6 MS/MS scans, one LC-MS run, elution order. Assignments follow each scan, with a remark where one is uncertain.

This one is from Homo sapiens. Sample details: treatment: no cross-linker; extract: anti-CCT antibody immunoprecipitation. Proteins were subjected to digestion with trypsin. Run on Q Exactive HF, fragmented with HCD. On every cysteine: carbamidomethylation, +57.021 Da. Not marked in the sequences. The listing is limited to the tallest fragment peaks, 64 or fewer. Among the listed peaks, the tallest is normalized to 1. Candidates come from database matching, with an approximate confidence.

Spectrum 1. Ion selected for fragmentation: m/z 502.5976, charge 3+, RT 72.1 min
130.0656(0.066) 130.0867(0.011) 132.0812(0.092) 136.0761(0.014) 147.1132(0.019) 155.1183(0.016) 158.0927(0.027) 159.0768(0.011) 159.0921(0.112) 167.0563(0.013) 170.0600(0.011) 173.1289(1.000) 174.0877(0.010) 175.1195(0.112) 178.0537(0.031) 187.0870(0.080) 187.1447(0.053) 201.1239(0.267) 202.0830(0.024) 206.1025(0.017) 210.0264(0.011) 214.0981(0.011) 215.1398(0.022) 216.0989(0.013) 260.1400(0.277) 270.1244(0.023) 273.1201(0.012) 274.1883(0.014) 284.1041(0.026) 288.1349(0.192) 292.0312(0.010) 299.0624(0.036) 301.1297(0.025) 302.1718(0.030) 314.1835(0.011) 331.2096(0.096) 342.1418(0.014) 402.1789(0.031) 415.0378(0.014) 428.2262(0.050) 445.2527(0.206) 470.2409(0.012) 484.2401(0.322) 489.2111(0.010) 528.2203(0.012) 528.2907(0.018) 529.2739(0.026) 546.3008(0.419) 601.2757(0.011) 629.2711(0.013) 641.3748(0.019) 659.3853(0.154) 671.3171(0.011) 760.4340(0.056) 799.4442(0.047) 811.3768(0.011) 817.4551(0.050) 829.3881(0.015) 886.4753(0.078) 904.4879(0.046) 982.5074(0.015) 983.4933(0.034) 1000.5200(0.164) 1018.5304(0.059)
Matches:
1. TVTWNSGTLTNGVR | 0.99
Chemical formula: C64H104N20O22 | Calculated mass: 1504.7634 Da | Intensity explained: 81%
Fragment assignments:
- 158.0927: y1-NH3
- 159.0768: int. GT
- 159.0921: imm. W
- 173.1289: a2
- 174.0877: int. NS-CO
- 175.1195: y1
- 187.1447: int. TL-CO
- 201.1239: b2
- 202.0830: int. NS
- 215.1398: int. TL
- 216.0989: int. TN
- 260.1400: int. TW-CO
- 270.1244: int. TW-H2O
- 273.1201: int. TNG
- 274.1883: y2
- 288.1349: int. TW
- 301.1297: int. WN
- 302.1718: b3
- 314.1835: y3-NH3
- 331.2096: y3
- 402.1789: int. TWN
- 428.2262: y4-NH3
- 445.2527: y4
- 470.2409: b4-H2O
- 489.2111: int. TWNS
- 528.2907: y5-H2O
- 529.2739: y5-NH3
- 546.3008: y5
- 641.3748: y6-H2O
- 659.3853: y6
- 671.3171: b6-H2O
- 760.4340: y7
- 799.4442: y8-H2O
- 817.4551: y8
- 829.3881: b8-H2O
- 886.4753: y9-H2O
- 904.4879: y9
- 1000.5200: y10-H2O
- 1018.5304: y10

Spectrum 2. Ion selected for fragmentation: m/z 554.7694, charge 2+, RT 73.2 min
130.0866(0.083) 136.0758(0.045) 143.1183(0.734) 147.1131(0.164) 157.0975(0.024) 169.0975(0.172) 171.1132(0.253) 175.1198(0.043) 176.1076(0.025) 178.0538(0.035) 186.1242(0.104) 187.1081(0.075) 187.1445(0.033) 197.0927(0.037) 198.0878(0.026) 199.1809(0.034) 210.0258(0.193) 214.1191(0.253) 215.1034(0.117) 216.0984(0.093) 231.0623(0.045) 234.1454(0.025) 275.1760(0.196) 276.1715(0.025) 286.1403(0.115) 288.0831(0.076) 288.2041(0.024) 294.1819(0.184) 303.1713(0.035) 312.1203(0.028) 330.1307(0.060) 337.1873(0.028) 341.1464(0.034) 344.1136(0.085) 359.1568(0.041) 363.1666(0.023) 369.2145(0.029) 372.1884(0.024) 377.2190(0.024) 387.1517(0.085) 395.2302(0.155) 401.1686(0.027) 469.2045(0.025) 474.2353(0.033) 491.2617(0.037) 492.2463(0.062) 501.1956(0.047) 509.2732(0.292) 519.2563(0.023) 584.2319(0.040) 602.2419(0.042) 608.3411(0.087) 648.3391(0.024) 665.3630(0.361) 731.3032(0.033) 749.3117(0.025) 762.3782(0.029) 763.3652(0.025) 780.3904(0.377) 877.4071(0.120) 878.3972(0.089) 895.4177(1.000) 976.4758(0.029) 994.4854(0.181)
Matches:
1. (carb)-AVDDGVNTFK | 0.80
Fragment assignments:
- 130.0866: y1-NH3
- 147.1131: y1
- 157.0975: int. GV
- 186.1242: a2
- 187.1081: int. VD-CO
- 198.0878: int. NT-H2O
- 214.1191: b2
- 215.1034: int. VD
- 216.0984: int. NT
- 231.0623: int. DD
- 276.1715: y2-H2O
- 288.0831: int. DDG
- 294.1819: y2
- 330.1307: int. VDD
- 363.1666: int. NTF
- 372.1884: int. GVNT
- 377.2190: y3-H2O
- 387.1517: int. VDDG
- 395.2302: y3
- 491.2617: y4-H2O
- 492.2463: y4-NH3
- 501.1956: b5
- 509.2732: y4
- 608.3411: y5
- 648.3391: y6-NH3
- 665.3630: y6
- 762.3782: y7-H2O
- 763.3652: y7-NH3
- 780.3904: y7
- 877.4071: y8-H2O
- 878.3972: y8-NH3
- 895.4177: y8
- 976.4758: y9-H2O
- 994.4854: y9

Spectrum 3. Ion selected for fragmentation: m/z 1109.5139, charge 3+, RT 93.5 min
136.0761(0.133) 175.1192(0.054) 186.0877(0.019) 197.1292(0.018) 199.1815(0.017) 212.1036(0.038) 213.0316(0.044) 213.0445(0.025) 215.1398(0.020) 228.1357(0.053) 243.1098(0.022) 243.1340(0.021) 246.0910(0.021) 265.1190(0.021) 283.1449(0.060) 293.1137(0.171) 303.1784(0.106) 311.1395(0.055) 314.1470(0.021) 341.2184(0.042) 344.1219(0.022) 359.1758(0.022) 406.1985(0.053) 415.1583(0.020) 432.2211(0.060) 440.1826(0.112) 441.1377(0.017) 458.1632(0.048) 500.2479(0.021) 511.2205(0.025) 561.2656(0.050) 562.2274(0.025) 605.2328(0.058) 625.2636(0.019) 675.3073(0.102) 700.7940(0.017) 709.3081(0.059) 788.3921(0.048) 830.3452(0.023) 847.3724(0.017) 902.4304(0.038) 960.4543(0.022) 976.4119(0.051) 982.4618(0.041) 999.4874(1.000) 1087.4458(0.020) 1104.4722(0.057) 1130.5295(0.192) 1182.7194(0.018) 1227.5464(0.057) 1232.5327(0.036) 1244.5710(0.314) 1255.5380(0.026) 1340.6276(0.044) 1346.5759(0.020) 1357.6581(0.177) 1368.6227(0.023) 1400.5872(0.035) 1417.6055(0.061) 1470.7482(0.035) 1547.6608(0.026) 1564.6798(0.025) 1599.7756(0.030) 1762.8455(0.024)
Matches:
1. (carb)-ADNNFNKEQQNAFYEILNMPNLNEEQR | 0.85
Chemical formula: C141H212N42O50S | Calculated mass: 3325.5058 Da | Intensity explained: 94%
Fragment assignments:
- 136.0761: imm. Y
- 175.1192: y1
- 186.0877: int. NA
- 212.1036: int. PN
- 215.1398: int. EI-CO
- 228.1357: int. LN
- 243.1098: int. QN
- 243.1340: int. EI
- 246.0910: int. NM
- 265.1190: int. YE-CO
- 283.1449: int. FY-CO
- 293.1137: int. YE
- 303.1784: y2
- 311.1395: int. FY
- 314.1470: int. QNA
- 341.2184: int. ILN
- 344.1219: b3
- 359.1758: int. LNM
- 406.1985: int. YEI
- 432.2211: y3
- 440.1826: int. FYE
- 441.1377: b4-NH3
- 458.1632: b4
- 500.2479: y8++
- 511.2205: int. AFYE
- 561.2656: y4
- 605.2328: b5
- 675.3073: y5
- 700.7940: b12-NH3++
- 709.3081: b12++
- 788.3921: y6
- 830.3452: b7-NH3
- 847.3724: b7
- 902.4304: y7
- 976.4119: b8
- 982.4618: y8-NH3
- 999.4874: y8
- 1087.4458: b9-NH3
- 1104.4722: b9
- 1130.5295: y9
- 1227.5464: y10-NH3
- 1232.5327: b10
- 1244.5710: y10
- 1340.6276: y11-NH3
- 1346.5759: b11
- 1357.6581: y11
- 1400.5872: b12-NH3
- 1417.6055: b12
- 1470.7482: y12
- 1547.6608: b13-NH3
- 1564.6798: b13
- 1599.7756: y13
- 1762.8455: y14

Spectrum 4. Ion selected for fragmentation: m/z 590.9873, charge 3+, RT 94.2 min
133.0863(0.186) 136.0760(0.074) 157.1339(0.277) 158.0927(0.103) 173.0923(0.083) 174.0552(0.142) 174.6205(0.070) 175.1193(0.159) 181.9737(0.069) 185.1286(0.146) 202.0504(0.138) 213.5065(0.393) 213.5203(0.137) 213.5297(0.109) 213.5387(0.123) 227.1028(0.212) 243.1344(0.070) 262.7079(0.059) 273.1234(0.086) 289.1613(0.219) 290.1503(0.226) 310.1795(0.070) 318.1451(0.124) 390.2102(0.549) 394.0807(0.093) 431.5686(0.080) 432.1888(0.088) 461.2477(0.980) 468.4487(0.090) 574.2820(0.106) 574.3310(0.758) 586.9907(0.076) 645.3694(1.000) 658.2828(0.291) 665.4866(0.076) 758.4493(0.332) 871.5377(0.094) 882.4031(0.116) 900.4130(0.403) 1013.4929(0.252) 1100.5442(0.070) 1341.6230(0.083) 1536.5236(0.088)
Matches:
1. W(diox)VGGPEIELIAIATGGR | 0.90
Chemical formula: C79H127N21O25 | Calculated mass: 1769.9312 Da | Intensity explained: 73%
Fragment assignments:
- 157.1339: int. IA-CO
- 158.0927: y1-NH3
- 173.0923: int. AT
- 175.1193: y1
- 185.1286: int. IA
- 227.1028: int. PE
- 243.1344: int. EI
- 289.1613: y3
- 290.1503: a2
- 318.1451: b2
- 390.2102: y4
- 432.1888: b4
- 461.2477: y5
- 574.3310: y6
- 645.3694: y7
- 658.2828: b6
- 758.4493: y8
- 871.5377: y9
- 882.4031: b8-H2O
- 900.4130: b8
- 1013.4929: b9

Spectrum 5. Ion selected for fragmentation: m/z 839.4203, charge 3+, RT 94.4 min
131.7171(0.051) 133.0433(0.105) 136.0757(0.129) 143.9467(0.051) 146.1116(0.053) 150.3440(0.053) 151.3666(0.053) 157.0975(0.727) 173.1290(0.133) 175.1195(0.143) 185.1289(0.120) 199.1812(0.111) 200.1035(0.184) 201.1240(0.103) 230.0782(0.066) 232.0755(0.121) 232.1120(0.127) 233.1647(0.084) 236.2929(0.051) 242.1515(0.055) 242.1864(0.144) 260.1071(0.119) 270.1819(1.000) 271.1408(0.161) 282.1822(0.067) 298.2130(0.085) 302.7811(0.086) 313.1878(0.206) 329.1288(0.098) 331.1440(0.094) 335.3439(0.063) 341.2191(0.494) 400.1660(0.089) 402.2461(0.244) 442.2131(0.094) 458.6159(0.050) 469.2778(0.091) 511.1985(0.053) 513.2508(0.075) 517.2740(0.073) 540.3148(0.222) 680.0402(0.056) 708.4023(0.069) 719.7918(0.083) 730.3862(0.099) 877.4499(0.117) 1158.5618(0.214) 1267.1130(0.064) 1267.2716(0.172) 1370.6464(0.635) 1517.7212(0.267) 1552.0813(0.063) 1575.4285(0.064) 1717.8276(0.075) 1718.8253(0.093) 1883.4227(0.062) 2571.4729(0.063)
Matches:
1. (carb)-LIAQACVSIFPDSGHFNVDNIR | 0.90
Chemical formula: C110H170N32O34S | Calculated mass: 2515.2278 Da | Intensity explained: 74%
Fragment assignments:
- 133.0433: imm. C(cam)
- 157.0975: b1
- 173.1290: int. SI-CO
- 175.1195: y1
- 185.1289: int. IA
- 200.1035: int. AQ
- 201.1240: int. SI
- 230.0782: int. DN
- 232.0755: int. AC
- 232.1120: int. CV-CO
- 242.1864: a2
- 260.1071: int. CV
- 270.1819: b2
- 271.1408: int. AQA
- 313.1878: int. IAQ
- 331.1440: int. ACV
- 341.2191: b3
- 402.2461: y3
- 469.2778: b4
- 517.2740: y4
- 540.3148: b5
- 730.3862: y6
- 877.4499: y7
- 1158.5618: y10
- 1370.6464: y12
- 1517.7212: y13
- 1717.8276: y15
- 1718.8253: y15 isotope

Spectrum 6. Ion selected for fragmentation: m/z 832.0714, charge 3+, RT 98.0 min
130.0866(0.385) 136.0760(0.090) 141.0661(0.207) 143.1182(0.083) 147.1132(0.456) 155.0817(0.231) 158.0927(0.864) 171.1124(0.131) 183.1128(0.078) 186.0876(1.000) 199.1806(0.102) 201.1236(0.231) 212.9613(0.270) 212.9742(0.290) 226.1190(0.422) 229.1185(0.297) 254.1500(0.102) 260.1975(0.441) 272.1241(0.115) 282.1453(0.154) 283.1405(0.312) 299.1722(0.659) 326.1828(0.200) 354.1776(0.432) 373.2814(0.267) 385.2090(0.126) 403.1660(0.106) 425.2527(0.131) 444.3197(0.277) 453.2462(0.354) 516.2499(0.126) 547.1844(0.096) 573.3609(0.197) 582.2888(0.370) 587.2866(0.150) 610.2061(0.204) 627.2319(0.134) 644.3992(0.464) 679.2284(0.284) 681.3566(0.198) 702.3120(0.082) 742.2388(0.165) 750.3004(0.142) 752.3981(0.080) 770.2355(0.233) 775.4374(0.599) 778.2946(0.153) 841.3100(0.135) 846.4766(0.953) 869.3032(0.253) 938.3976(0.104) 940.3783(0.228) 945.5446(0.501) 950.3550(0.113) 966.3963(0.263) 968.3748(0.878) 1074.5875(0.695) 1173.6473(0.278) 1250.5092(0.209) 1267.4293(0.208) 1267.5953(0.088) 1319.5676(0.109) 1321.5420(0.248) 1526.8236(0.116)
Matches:
1. NAIDDGCVVPGAGAVEVAMAEALIK and an aluminium ion in place of three protons (+23.958 Da), position not fixed by the fragments | 0.90
Fragment assignments:
- 130.0866: y1-NH3
- 143.1182: int. AV-CO
- 147.1132: y1
- 155.0817: int. PG
- 158.0927: a2
- 171.1124: int. AV
- 186.0876: b2
- 201.1236: int. VE-CO
- 226.1190: int. PGA
- 229.1185: int. VE
- 254.1500: int. VPG
- 260.1975: y2
- 272.1241: int. AEA
- 282.1453: b3-NH3
- 283.1405: int. PGAG
- 299.1722: b3
- 354.1776: int. PGAGA
- 373.2814: y3
- 385.2090: int. AEAL
- 403.1660: int. AMAE
- 444.3197: y4
- 453.2462: int. PGAGAV
- 573.3609: y5
- 610.2061: b6
- 644.3992: y6
- 742.2388: a7
- 770.2355: b7
- 775.4374: y7
- 841.3100: a8
- 846.4766: y8
- 869.3032: b8
- 940.3783: a9
- 945.5446: y9
- 950.3550: b9-H2O
- 968.3748: b9
- 1074.5875: y10
- 1173.6473: y11
- 1250.5092: b13
- 1321.5420: b14
- 1526.8236: y16